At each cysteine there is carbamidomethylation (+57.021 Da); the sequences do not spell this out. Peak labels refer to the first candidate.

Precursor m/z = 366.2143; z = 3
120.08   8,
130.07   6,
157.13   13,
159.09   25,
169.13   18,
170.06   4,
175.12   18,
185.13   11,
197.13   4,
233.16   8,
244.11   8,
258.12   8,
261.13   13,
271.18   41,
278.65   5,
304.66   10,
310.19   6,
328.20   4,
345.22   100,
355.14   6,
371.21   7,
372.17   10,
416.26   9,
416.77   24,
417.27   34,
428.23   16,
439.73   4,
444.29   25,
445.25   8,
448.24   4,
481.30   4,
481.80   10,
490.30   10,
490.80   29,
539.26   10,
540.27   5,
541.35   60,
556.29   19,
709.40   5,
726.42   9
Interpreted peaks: 175.12 = y1 +R, 345.22 = y3 +GL, 444.29 = y4 +V, 541.35 = y5 +P, 271.18 = y5^2, 726.42 = y7 +GQ, 185.13 = b2 +LA, 371.21 = b3 +W, 428.23 = b4 +G, 556.29 = b5 +Q, 328.20 = y3-NH3, 709.40 = y7-NH3, 448.24 = y8-NH3^2, 539.26 = b5-NH3, 157.13 = a2, 169.13 = internal PV-CO, 197.13 = internal PV, 244.11 = internal WG, 258.12 = internal AW, 372.17 = internal WGQ, 159.09 = immonium W
Best candidate: LAWGQPVGLR
P(correct): 99%
Protein match: Glutamine--tRNA ligase (QARS1, P47897)
Position in protein: 630-639
Measured neutral mass: 1095.621 Da
Order not shown by the fragments: L1-A2, G8-L9

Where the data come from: Sample from Homo sapiens. The peptides come from proteins digested with trypsin. Spectra were acquired by HCD fragmentation.